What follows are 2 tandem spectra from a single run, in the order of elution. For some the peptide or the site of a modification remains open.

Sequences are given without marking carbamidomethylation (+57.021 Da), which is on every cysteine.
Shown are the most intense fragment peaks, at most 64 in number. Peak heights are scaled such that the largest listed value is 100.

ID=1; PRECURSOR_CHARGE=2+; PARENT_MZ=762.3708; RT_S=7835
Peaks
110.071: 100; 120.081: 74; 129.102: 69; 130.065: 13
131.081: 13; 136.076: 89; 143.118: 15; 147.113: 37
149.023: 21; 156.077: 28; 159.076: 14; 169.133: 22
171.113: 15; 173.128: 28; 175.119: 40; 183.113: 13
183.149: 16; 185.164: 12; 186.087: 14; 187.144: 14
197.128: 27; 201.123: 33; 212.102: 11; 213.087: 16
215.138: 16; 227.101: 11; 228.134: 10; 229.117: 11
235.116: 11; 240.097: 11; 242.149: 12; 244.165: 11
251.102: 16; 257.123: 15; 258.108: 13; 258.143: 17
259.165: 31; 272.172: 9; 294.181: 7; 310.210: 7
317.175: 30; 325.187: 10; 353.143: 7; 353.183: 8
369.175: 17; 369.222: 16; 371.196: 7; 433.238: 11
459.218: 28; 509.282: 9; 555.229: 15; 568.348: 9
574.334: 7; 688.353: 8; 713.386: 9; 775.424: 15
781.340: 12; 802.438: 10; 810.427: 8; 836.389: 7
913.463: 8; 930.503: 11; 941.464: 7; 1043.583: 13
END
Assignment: unassigned
Neutral mass: 1522.727 Da

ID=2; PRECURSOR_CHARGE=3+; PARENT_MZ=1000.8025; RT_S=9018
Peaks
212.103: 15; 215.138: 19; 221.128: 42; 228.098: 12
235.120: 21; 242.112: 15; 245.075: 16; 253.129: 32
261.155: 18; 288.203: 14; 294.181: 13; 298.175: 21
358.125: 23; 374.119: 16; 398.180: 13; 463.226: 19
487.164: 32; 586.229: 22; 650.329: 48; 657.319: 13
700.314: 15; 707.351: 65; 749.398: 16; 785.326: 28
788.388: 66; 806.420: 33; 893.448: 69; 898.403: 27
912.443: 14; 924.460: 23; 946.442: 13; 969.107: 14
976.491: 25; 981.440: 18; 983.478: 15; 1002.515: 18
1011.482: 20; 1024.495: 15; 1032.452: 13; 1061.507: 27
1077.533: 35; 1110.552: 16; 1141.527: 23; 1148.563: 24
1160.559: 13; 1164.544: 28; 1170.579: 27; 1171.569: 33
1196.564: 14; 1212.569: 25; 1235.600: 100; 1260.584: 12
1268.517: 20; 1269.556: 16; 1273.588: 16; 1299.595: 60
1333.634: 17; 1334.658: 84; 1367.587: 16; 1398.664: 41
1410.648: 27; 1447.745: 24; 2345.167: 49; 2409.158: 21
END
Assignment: no peptide assigned
Neutral mass: 2999.386 Da

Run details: The sample analysed here came from Schistosoma mansoni. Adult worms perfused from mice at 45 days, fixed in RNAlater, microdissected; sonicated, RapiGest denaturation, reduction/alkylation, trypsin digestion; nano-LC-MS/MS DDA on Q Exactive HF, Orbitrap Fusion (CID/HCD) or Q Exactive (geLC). The sample: material: male head; time: adult, 45 days after mouse infection; sex: male. The digest was prepared with trypsin.